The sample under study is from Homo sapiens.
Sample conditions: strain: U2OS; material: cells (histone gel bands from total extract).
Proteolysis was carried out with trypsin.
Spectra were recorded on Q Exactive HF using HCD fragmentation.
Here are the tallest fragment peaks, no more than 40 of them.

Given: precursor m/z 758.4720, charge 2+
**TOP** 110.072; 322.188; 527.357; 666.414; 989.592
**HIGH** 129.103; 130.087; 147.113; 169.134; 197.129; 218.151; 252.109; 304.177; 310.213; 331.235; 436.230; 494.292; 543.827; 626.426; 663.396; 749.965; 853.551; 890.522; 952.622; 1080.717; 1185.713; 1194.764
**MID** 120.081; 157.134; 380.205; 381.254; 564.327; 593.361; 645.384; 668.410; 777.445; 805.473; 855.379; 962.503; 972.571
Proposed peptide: AIHNKVNIVPVIAK
P(correct): 99%
PTMs: none; Formula: C70H122N20O17; Monoisotopic mass: 1514.9297 Da; Precursor error: -0.2 ppm; Explained intensity: 91%; Cleavages seen: 12 of 13; Protein: Septin-2 (SEPTIN2, Q15019); Position in protein: 170-183; Protein's organism: Homo sapiens
Fragment matches: y1 147.113; y2 218.151; y3 331.235; y5 527.357; y6 626.426; y8 853.551; y9 952.622; y10 1080.717; y11 1194.764; y12^2 666.414; b3 322.188; b4 436.230; b5 564.327; b6 663.396; b7 777.445; b8 890.522; b9 989.592; b10^2 543.827; b11 1185.713; b11^2 593.361; y1-H2O 129.103; y1-NH3 130.087; b3-H2O 304.177; b6-H2O 645.384; b9-NH3 972.571; a2 157.134; p-NH3^2 749.965; internal-VP-CO 169.134; internal-VP 197.129; internal-HN 252.109; internal-IVP 310.213; internal-HNK 380.205; imm. H 110.072